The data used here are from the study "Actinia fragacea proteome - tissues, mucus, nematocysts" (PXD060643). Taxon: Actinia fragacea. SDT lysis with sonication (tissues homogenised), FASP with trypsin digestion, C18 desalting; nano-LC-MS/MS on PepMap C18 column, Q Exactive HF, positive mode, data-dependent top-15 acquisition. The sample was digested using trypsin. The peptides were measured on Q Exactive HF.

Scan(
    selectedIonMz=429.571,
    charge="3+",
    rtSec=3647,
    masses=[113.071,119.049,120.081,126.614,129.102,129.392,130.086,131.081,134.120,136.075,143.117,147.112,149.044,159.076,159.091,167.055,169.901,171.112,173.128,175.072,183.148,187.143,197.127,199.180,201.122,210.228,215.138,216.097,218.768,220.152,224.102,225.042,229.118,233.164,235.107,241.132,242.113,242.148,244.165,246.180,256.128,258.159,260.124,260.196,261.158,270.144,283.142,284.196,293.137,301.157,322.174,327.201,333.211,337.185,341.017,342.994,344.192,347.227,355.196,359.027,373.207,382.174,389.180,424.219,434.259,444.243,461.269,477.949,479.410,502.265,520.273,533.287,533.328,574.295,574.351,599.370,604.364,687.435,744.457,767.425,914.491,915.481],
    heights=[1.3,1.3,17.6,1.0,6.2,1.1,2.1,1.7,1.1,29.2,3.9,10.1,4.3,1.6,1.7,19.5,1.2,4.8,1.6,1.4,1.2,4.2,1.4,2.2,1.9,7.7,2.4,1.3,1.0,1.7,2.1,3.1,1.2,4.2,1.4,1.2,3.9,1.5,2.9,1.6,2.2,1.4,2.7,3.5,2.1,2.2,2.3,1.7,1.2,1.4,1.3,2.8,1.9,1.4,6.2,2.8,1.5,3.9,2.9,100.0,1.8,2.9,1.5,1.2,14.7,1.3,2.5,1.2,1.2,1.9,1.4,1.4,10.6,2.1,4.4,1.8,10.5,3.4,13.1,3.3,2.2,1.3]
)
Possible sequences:
1. ASTIFYAVSSLK | confident
Monoisotopic mass: 1285.6918 Da; Intensity explained: 35%; Backbone bonds with an ion: 10 of 11; Protein match: Dolichyl-diphosphooligosaccharide--protein glycosyltransferase subunit 2 (LOC116290094, A0A6P8HJS3); Precursor neutral mass: 1285.691 Da
Assigned peaks: imm. F = 120.081, y1-18 = 129.102, y1-17 = 130.086, a2 = 131.081, imm. Y = 136.075, y1 = 147.112, b2 = 159.076, b3-18 = 242.113, y5-18^2 = 258.159, b3 = 260.124, y2 = 260.196, y3 = 347.227, b4-18 = 355.196, b4 = 373.207, internal FYA = 382.174, internal IFY = 424.219, y4 = 434.259, b5-18 = 502.265, b5 = 520.273, y5 = 533.328, y6 = 604.364, y7 = 767.425, y8 = 914.491